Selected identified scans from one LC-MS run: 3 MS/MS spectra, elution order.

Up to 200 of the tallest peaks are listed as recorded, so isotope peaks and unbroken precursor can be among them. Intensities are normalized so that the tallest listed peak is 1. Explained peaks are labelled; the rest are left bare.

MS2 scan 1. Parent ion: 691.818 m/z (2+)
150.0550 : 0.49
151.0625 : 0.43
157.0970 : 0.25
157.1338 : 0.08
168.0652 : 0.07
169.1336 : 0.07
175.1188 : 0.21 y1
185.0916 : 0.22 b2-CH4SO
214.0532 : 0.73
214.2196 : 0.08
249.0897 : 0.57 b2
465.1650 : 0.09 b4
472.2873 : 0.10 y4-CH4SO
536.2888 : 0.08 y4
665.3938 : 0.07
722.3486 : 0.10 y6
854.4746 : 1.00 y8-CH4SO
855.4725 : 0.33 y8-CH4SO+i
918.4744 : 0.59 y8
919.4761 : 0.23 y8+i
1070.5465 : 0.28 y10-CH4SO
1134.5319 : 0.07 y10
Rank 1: TM(+15.99)TDPVADM(+15.99)LTR (strong)

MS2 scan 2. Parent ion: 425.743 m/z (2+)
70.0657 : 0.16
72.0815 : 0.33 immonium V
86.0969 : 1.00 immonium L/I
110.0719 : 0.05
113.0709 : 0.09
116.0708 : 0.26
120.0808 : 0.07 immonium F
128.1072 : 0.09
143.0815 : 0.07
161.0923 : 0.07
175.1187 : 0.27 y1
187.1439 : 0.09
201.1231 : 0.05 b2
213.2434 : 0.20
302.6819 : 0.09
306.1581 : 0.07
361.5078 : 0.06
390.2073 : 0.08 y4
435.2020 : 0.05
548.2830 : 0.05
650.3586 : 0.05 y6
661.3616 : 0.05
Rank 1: VTIFGSAR (strong)

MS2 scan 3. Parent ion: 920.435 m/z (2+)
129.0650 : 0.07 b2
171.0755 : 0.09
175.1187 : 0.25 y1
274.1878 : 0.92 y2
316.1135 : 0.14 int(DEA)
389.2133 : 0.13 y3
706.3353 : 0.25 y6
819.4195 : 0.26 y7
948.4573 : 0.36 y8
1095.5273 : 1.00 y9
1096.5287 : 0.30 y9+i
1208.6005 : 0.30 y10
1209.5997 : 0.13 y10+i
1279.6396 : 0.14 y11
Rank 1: GASTDEAIFEITTDDVR (very strong)

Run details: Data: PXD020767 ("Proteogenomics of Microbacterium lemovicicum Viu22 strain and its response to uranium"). The sample was obtained from Microbacterium sp. LEw-1055. Recorded for this sample: strain: Viu22. The sample was digested using trypsin. Spectrometer: Q Exactive HF.